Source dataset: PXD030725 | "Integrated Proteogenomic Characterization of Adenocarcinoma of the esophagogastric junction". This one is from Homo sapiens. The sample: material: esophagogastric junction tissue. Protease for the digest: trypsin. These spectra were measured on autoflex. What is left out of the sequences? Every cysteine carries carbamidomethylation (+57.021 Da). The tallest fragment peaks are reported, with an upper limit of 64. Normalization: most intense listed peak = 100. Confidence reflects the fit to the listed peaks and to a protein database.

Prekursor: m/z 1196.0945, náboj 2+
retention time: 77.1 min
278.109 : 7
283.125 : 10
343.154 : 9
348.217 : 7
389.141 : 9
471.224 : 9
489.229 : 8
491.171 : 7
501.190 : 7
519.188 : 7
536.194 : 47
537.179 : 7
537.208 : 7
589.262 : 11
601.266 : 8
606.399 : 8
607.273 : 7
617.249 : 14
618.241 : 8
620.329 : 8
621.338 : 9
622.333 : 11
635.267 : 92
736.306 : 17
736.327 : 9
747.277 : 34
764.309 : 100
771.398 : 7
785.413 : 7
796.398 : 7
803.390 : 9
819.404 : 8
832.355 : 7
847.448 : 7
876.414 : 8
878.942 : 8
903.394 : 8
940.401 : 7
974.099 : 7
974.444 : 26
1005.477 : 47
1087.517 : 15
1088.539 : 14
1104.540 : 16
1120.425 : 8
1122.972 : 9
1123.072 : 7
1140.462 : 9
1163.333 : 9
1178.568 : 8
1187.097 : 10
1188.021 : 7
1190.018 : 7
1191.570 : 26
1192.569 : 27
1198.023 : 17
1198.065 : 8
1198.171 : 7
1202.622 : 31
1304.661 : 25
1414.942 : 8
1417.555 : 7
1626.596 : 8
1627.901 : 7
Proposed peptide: EYNEVEPIILSVGEEDEVSIK
ID confidence: fairly high, 90%
Runners-up: none
Modifications: none | Molecular formula: C105H167N23O40 | Calculated mass: 2390.1741 Da | Mass error: +0.2 ppm | Share of listed intensity explained: 57% | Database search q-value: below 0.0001 | From protein: GDP-L-fucose synthase (GFUS, Q13630) | Location: 233-253 | Organism: Homo sapiens
Peaks accounted for: b3-H2O (389.141), b4 (536.194), a5 (607.273), b5-H2O (617.249), b5-NH3 (618.241), b5 (635.267), b6-NH3 (747.277), b6 (764.309), y7 (819.404), b8 (974.444), y9 (1005.477), b9 (1087.517), y10 (1104.540), y20-NH3++ (1123.072), precursor-H2O++ (1187.097), y11 (1191.570), y11 isotope (1192.569), y12 (1304.661), y15 (1627.901)